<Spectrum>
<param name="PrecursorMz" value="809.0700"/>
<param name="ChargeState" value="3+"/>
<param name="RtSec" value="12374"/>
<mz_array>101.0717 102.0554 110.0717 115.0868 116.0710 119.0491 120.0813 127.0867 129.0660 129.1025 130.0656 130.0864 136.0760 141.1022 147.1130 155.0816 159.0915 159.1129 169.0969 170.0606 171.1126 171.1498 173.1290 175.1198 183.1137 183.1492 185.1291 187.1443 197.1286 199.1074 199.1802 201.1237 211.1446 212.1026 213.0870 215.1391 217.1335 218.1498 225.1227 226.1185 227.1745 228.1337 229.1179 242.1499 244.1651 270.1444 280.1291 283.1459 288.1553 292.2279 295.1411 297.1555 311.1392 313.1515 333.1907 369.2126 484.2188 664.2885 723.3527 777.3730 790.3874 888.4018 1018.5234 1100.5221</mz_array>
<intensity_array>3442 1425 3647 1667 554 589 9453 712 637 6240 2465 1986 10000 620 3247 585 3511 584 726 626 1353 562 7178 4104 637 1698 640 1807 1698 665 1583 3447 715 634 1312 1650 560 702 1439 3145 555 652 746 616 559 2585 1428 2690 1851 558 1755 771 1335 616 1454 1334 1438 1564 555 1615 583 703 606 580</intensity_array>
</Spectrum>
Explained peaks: 101.07 imm Q, 102.06 imm E, 129.10 y1-H2O, 130.09 y1-NH3, 136.08 imm Y, 147.11 y1, 159.09 imm W, 173.13 a2, 183.11 b2-H2O, 201.12 b2, 270.14 b3-H2O, 280.13 y4-H2O++, 288.16 b3, 295.14 internal-PQS-H2O, 313.15 internal-PQS, 333.19 y2, 369.21 b4-H2O, 664.29 y5, 777.37 y6, 888.40 y7-NH3, 1018.52 y8
Suggested sequence: TVSVTLDPQSASGYLQLSEDWK at M+1, probability 0.90
PTMs: none
Calculated monoisotopic mass: 2423.1856 Da
Backbone bonds with an ion: 7 of 21
Taxon: Homo sapiens
Order taken from the database: T1-V2, V4-Y14, L15-Q16, S18-D20

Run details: The sample was sourced from Homo sapiens. Sample conditions: material: peripheral blood mononuclear cells; treatment: inflammatory stimulation plus dexamethasone; extract: nuclear proteins; method: Q Exactive LC-MS/MS. The proteins had been digested by trypsin. The peptide ions were fragmented by HCD.